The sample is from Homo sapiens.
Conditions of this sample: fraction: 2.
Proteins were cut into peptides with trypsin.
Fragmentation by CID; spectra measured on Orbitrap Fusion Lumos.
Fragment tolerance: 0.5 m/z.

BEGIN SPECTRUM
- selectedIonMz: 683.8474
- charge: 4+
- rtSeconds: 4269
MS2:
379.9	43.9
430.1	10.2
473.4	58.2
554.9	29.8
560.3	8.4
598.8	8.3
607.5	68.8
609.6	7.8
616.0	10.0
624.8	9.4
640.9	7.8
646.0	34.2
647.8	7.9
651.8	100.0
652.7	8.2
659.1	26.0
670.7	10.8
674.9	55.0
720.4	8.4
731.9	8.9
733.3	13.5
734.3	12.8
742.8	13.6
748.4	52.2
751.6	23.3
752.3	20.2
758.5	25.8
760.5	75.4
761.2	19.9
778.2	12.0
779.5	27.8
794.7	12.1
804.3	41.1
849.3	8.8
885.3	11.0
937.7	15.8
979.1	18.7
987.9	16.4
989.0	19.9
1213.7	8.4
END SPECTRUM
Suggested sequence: (+229.16)-YTPTSPSYSPSSPEYTPTSPK(+229.16)
Chance of being right: 0.90
Modifications: a TMT 6/10/11-plex tag on the N-terminus and a TMT 6/10/11-plex tag on K21 | Calculated mass: 2731.3634 Da | Precursor error: -1.1 ppm | Cleavages seen: 9 of 20 | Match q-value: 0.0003 | Taxon: Homo sapiens | Neutral mass: 2731.360 Da | Stretches of unproven order: Y1-S5, P6-S7, P10-S12, P13-Y15, P17-T18, P20-K21
Peaks accounted for:
379.9  y5^2
473.4  y2
560.3  y3
607.5  b9^2
624.8  y9^2
742.8  b12^2
758.5  y5
760.5  y12^2
779.5  b5
804.3  y13^2
885.3  y14^2
937.7  b15^2
979.1  b16-18^2
987.9  b16^2
1213.7  b9